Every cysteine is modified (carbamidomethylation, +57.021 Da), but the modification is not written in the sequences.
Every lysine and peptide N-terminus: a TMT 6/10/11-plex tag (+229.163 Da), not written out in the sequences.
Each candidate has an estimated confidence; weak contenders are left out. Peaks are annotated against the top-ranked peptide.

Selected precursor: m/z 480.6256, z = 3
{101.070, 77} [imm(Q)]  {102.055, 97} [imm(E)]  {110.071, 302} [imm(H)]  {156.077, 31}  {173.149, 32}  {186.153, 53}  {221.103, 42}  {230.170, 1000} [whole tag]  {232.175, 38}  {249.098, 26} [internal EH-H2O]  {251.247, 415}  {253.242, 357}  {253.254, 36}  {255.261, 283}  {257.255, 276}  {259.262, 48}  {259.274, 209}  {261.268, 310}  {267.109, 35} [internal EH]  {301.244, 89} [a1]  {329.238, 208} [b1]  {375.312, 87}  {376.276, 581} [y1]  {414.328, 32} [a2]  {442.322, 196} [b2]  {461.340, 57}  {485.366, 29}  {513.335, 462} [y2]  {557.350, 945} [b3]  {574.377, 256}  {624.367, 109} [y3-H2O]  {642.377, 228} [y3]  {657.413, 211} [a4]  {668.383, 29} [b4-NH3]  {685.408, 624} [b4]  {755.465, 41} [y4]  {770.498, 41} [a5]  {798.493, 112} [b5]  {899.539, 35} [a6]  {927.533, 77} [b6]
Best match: VIDQLEHK
Est. probability: 0.99
Alternative assignments: none in contention
Modifications: only the fixed ones
Elemental formula: C59[13C]8H112N14[15N]2O18
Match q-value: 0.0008
Source protein: Rootletin (MGAL_10B030738, A0A8B6DTX0)
Location: 706-713
Taxon: Mytilus galloprovincialis
Order taken from the database: none

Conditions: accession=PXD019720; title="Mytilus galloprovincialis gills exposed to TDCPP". Organism of origin: Mytilus galloprovincialis. Sample details: run type: fraction series; material: gills; mixed conditions: control, solvent control (acetone) and TDCPP 10 µg/L at 7 and 28 days; extract: high pH reversed-phase peptide fraction; fraction: fraction 3. Proteolysis was carried out with trypsin. Instrument used: LTQ Orbitrap Elite.